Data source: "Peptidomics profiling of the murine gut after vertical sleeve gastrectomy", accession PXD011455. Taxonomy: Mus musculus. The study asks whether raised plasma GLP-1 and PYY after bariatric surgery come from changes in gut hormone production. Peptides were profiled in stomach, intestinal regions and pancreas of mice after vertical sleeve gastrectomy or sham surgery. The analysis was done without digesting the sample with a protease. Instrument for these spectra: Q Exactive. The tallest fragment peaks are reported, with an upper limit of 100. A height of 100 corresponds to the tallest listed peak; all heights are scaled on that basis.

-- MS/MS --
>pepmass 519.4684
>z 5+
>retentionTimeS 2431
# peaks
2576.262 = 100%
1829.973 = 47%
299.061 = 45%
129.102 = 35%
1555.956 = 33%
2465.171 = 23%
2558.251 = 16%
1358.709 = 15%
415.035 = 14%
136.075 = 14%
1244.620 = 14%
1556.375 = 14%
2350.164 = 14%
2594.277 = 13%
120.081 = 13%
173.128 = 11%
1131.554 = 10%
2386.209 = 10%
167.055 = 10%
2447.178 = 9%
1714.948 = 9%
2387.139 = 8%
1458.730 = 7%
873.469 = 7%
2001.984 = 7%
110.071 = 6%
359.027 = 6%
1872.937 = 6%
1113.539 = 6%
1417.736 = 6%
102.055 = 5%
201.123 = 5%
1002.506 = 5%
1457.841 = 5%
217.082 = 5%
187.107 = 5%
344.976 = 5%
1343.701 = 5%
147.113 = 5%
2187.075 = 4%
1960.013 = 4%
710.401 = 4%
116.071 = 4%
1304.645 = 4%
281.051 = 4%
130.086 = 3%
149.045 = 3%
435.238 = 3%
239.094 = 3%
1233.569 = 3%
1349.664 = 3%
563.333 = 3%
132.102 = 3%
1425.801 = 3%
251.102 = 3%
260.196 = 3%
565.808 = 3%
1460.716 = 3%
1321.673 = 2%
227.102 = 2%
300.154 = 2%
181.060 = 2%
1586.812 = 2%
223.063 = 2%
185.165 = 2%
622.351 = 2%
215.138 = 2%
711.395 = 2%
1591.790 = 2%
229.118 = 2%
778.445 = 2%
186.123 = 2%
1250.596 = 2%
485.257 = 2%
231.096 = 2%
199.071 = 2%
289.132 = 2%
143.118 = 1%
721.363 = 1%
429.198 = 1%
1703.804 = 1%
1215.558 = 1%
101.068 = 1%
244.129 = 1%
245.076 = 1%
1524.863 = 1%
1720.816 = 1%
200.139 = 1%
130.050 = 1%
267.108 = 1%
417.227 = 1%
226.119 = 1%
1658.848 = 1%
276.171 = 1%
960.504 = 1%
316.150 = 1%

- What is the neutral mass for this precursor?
  2592.306 Da, which is the difference m/z − 1.00728 multiplied by 5.

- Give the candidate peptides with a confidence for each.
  {"KDYGKESQAKDVIEEYFKC[+57.0215]KK": "very likely"}

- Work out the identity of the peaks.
  129.102: y1-H2O
2465.171: y20
136.075: Imm-Y
1244.620: y9
2350.164: y19
120.081: Imm-F
1131.554: y8
2447.178: b20
1458.730: y11
873.469: y6
2001.984: y16
1872.937: y15
1113.539: y8-H2O
102.055: Imm-E
1002.506: y7
1343.701: y10
147.113: y1
2187.075: y18
710.401: y5
130.086: y1-NH3
435.238: y3
1233.569: b11-NH3
1349.664: b12
563.333: y4
1321.673: a12
227.102: b2-NH3
1586.812: y12
1591.790: b14
1250.596: b11
721.363: b6
1703.804: b15-NH3
244.129: b2
1720.816: b15
417.227: y3-H2O
226.119: b2-H2O

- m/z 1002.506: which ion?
  The peak at m/z 1002.506 comes from y7, that is, the last 7 residues (EYFKCKK), charge 1+.

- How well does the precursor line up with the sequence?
  Error in ppm: +6.2 (calculated m/z 519.4652).

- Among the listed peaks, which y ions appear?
  y1, y3, y4, y5, y6, y7, y8, y9, y10, y11, y12, y15, y16, y18, y19 and y20.